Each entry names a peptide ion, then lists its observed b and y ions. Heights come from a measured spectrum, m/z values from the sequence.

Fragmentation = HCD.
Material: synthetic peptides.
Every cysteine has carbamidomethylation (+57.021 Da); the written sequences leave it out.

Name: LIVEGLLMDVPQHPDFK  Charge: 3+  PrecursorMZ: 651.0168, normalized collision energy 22
227.175 21 b2
294.181 5 y2
326.244 4 b3
434.719 4 y7(2+)
455.286 2 b4
484.253 4 y8(2+)
506.261 3 y4
512.308 2 b5
541.767 1 y9(2+)
607.287 5 y10(2+)
625.392 2 b6
643.320 1 y5
663.829 8 y11(2+)
720.371 3 y12(2+)
738.476 1 b7
748.882 21 y13(2+)
813.403 24 y14(2+)
862.937 100 y15(2+)
868.431 9 y7
919.479 6 y16(2+)
967.500 2 y8
984.543 2 b9
1082.526 2 y9
1213.567 3 y10

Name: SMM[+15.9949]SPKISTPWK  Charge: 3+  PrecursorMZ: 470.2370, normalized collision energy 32
147.113 48 y1
215.626 3 y3(2+)
219.080 27 b2
333.192 26 y2
366.115 10 b3
430.245 99 y3
453.147 3 b4
478.782 56 y8(2+)
522.298 39 y9(2+)
531.293 17 y4
550.200 2 b5
595.816 100 y10(2+)
618.325 48 y5
661.336 37 y11(2+)
678.295 3 b6
731.409 42 y6
791.379 3 b7
859.504 12 y7
878.411 2 b8
956.556 35 y8
979.459 3 b9
1043.588 9 y9

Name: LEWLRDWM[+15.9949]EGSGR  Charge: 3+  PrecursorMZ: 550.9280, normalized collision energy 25
243.134 20 b2
376.194 5 y4
419.679 1 y7(2+)
429.213 3 b3
505.237 7 y5
542.297 1 b4
555.243 9 y9(2+)
573.774 2 b8(2+)
611.785 17 y10(2+)
652.272 2 y6
704.825 100 y11(2+)
769.346 20 y12(2+)

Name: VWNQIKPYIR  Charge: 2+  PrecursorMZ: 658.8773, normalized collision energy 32
175.119 41 y1
286.155 80 b2
288.203 3 y2
385.221 4 b6(2+)
400.198 13 b3
451.266 5 y3
459.282 3 y7(2+)
516.303 66 y8(2+)
528.257 18 b4
548.319 100 y4
609.343 54 y9(2+)
641.341 11 b5
676.414 79 y5
789.498 50 y6
917.557 34 y7
1031.600 83 y8
1142.636 2 b9
1217.679 4 y9

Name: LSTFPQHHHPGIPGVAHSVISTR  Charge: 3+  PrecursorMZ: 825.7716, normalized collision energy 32
175.119 14 y1
201.123 12 b2
302.171 8 b3
400.225 11 y7(2+)
435.743 8 y8(2+)
449.239 2 b4
476.283 7 y4
485.277 3 y9(2+)
513.788 3 y10(2+)
543.267 12 b9(2+)
562.315 93 y11(2+)
575.351 8 y5
618.857 3 y12(2+)
620.305 26 b11(2+)
662.383 32 y6
676.847 23 b12(2+)
695.894 25 y14(2+)
725.373 6 b13(2+)
753.884 3 b14(2+)
764.423 11 y15(2+)
799.442 28 y7
803.418 6 b15(2+)
811.410 8 b7
832.953 10 y16(2+)
838.936 5 b16(2+)
870.479 25 y8
901.482 9 y17(2+)
907.466 4 b17(2+)
948.469 12 b8
969.548 4 y9
1014.038 45 y19(2+)
1026.569 11 y10
1085.528 29 b9
1087.572 8 y20(2+)
1123.622 100 y11
1138.096 4 y21(2+)
1181.612 4 y22(2+)
1239.602 5 b11
1293.727 4 y13
1352.686 11 b12
1390.780 34 y14
1527.839 7 y15

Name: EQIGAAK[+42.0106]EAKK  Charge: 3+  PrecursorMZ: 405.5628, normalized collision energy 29
147.113 19 y1
258.108 8 b2
275.208 6 y2
323.200 6 y5(2+)
346.245 8 y3
358.719 32 y6(2+)
371.193 7 b3
394.237 20 y7(2+)
422.748 100 y8(2+)
475.287 18 y4
479.290 25 y9(2+)
499.251 1 b5
570.288 5 b6
645.393 19 y5
716.430 33 y6
787.467 8 y7
844.489 30 y8

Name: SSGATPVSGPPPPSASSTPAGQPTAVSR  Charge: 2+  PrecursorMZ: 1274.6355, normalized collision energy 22
175.119 14 y1
262.151 33 y2
303.130 1 b4
361.219 11 y3
404.178 10 b5
432.257 6 y4
501.230 1 b6
600.299 19 b7
630.357 53 y6
687.331 17 b8
744.352 29 b9
758.416 5 y7
805.910 2 y17(2+)
815.437 8 y8
841.405 16 b10
854.437 2 y18(2+)
902.963 75 y19(2+)
931.474 14 y20(2+)
938.458 9 b11
974.990 12 y21(2+)
983.527 46 y10
1035.510 3 b12
1073.050 100 y23(2+)
1084.575 8 y11
1123.574 17 y24(2+)
1159.093 2 y25(2+)
1171.607 7 y12
1187.604 14 y26(2+)
1219.595 4 b14
1258.639 19 y13
1290.632 12 b15
1329.676 6 y14
1377.664 5 b16
1416.708 2 y15
1464.697 3 b17
1513.760 5 y16
1565.744 17 b18
1610.813 7 y17
1707.866 14 y18
1733.834 5 b20
1804.919 18 y19
1861.940 12 y20
1918.914 12 b22
1948.972 12 y21

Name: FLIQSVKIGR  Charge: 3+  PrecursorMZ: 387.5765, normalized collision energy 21
261.160 9 b2
330.214 2 y6(2+)
345.224 2 y3
394.243 10 y7(2+)
450.785 100 y8(2+)
507.327 34 y9(2+)
659.420 7 y6
787.478 2 y7

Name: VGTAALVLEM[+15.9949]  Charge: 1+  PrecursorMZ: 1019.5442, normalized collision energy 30
166.053 21 y1
295.096 20 y2
400.219 36 b5
408.180 13 y3
507.248 27 y4
513.303 100 b6
612.372 34 b7

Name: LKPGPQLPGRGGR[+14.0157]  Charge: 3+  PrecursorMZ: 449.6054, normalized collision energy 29
189.135 2 y1
242.186 4 b2
363.722 1 y7(2+)
476.278 8 y9(2+)
504.789 11 y10(2+)
553.315 100 y11(2+)
613.353 1 y6

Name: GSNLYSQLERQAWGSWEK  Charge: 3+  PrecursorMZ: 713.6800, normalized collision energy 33
145.061 7 b2
147.113 18 y1
259.104 29 b3
276.155 16 y2
372.188 14 b4
462.235 17 y3
549.267 9 y4
574.286 7 y9(2+)
574.788 4 b10(2+)
606.288 22 y5
638.807 8 y10(2+)
695.349 15 y11(2+)
759.378 12 y12(2+)
792.367 19 y6
802.894 82 y13(2+)
863.426 9 b8
884.426 100 y14(2+)
932.442 7 b16(2+)
940.968 18 y15(2+)
997.990 3 y16(2+)

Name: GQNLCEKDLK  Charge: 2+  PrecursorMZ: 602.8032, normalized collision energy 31
147.113 40 y1
186.087 68 b2
260.197 100 y2
300.130 36 b3
375.224 17 y3
396.700 3 y6(2+)
413.214 11 b4
453.242 4 y7(2+)
503.319 16 y4
510.263 25 y8(2+)
573.245 4 b5
574.292 3 y9(2+)
632.361 16 y5
702.288 3 b6
792.392 67 y6
830.383 3 b7
905.476 34 y7
945.409 64 b8
1019.519 66 y8
1058.494 12 b9